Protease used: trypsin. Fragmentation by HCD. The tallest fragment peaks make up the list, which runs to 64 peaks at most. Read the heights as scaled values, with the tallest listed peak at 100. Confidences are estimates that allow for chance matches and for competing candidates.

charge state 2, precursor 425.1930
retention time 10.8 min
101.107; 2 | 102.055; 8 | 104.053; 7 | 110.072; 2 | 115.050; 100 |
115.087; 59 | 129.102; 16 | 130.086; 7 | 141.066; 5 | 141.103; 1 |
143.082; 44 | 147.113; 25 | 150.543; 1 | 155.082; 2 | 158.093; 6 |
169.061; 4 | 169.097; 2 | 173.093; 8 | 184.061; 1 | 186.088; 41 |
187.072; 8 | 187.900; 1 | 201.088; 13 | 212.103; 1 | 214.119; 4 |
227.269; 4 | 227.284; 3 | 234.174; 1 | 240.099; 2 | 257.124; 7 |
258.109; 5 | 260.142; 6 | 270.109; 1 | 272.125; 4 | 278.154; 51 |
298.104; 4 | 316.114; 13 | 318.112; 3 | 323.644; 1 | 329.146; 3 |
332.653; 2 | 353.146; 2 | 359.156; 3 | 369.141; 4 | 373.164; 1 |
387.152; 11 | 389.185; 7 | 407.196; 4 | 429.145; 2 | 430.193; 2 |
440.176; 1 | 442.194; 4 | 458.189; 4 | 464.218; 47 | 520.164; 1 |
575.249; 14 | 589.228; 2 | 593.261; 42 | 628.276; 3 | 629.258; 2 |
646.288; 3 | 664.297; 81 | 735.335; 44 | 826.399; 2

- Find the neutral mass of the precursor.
  Neutral mass = 2 × (m/z − 1.00728) = 848.371 Da.

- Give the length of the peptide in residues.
  Residues: 8.

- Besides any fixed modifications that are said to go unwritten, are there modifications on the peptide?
  Yes, report carbamylation on the N-terminus.

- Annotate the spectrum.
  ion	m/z
y1 +K	147.113
y2 +M	278.154
y3 +E	407.196
y4 +G	464.218
y5 +E	593.261
y6 +A	664.297
y6++	332.653
y7 +A	735.335
b1 +(carb)-A	115.050
b2 +A	186.088
b3 +A	257.124
y1-H2O	129.102
y1-NH3	130.086
y2-H2O	260.142
y3-H2O	389.185
y5-H2O	575.249
y6-H2O	646.288
y6-H2O++	323.644
a2	158.093
int. AA-CO	115.087
int. AA	143.082
int. EG-H2O	169.061
int. AE-CO	173.093
int. EG	187.072
int. AE	201.088
int. AEG-H2O	240.099
int. AEG	258.109
int. AAE	272.125
int. EGE-H2O	298.104
int. EGE	316.114
int. GEM	318.112
int. AAEG	329.146
int. AEGE	387.152
imm(K)	101.107
imm(E)	102.055
imm(M)	104.053

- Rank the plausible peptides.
  (carb)-AAAEGEMK
Estimated probability: 85%
Could also be: none close